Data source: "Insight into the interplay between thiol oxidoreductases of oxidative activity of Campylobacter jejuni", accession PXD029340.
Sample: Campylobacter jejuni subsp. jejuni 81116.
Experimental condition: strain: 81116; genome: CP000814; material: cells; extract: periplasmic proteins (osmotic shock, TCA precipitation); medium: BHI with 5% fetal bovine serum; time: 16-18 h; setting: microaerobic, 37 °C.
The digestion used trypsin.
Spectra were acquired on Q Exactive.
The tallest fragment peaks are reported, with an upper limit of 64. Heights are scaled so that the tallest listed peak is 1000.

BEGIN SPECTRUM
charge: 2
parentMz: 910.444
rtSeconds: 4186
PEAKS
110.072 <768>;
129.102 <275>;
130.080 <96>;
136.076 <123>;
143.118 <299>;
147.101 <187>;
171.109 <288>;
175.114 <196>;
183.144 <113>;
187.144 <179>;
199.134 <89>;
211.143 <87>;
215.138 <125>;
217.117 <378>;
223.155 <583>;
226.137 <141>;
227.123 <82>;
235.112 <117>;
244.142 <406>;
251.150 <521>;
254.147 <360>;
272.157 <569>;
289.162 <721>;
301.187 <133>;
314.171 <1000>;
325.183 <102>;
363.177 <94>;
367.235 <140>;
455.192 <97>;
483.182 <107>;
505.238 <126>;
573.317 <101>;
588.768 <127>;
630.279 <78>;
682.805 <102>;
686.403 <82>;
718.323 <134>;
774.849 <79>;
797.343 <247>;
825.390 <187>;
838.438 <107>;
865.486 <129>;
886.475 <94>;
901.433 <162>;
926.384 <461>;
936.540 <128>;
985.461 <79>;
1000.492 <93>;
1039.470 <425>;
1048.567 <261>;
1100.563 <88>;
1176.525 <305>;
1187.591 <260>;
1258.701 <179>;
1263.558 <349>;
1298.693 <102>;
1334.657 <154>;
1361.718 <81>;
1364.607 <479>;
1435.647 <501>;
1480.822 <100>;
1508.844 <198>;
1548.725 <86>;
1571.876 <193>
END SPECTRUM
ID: GITIATSHIEYETDNR
Match probability: 0.99
Formula: C77H122N22O29 | Intensity explained: 55% | Species: Campylobacter jejuni
Annotated peaks: 110.072: H immonium, 289.162: y2, 223.155: internal-HI-28, 272.157: b3, 251.150: internal-HI, 1435.647: y12, 1364.607: y11, 926.384: y7, 1039.470: y8, 254.147: b3-18, 1263.558: y10, 1176.525: y9, 143.118: a2, 797.343: y6, 825.390: y14(2+), 187.144: internal-IT-28, 901.433: parent-18(2+), 367.235: b4-18, 718.323: y12(2+), 588.768: y9(2+), 505.238: y4, 215.138: internal-IT, 136.076: Y immonium, 682.805: y11(2+), 1548.725: y13